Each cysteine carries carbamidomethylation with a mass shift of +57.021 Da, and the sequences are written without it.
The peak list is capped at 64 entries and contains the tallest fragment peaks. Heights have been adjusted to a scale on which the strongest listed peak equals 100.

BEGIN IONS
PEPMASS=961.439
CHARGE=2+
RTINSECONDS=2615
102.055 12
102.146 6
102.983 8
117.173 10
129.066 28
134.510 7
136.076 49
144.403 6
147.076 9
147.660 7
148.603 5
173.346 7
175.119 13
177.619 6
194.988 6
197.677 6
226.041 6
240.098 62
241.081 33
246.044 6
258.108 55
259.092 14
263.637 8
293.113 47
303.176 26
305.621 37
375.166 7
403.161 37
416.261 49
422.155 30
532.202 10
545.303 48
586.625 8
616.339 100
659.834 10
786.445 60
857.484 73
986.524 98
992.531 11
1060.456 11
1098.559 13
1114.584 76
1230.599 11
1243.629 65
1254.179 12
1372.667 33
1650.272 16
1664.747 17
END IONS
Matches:
* EQYEEEQEAK(ac)AELQR: 0.99
Monoisotopic mass: 1920.8701 Da
Bonds covered: 12 of 14
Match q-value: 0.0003
Residues the ladder does not order: E1-Q2, Y3-E4
Fragment annotation: 102.055 is a1, 136.076 is immonium Y, 175.119 is y1, 240.098 is b2-18, 241.081 is b2-17, 258.108 is b2, 259.092 is EE internal, 293.113 is YE internal, 303.176 is y2, 403.161 is b3-18, 416.261 is y3, 422.155 is YEE internal, 532.202 is b4-18, 545.303 is y4, 616.339 is y5, 786.445 is y6, 857.484 is y7, 986.524 is y8, 1114.584 is y9, 1243.629 is y10, 1372.667 is y11

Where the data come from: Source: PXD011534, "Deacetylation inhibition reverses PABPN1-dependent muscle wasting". In terms of species, the sample is from Mus musculus. The study asks how reduced PABPN1 levels cause muscle wasting by comparing proteome and acetylome of mouse muscles expressing shRNA against PABPN1 with control muscles. Acetylated peptides were enriched with anti-acetyl-lysine beads and analysed alongside total proteomes. Conditions of this sample: genotype: PABPN1 knockdown (shRNA); extract: acetyl-lysine peptide enrichment. The proteins were cleaved with trypsin. The spectra were recorded on Q Exactive.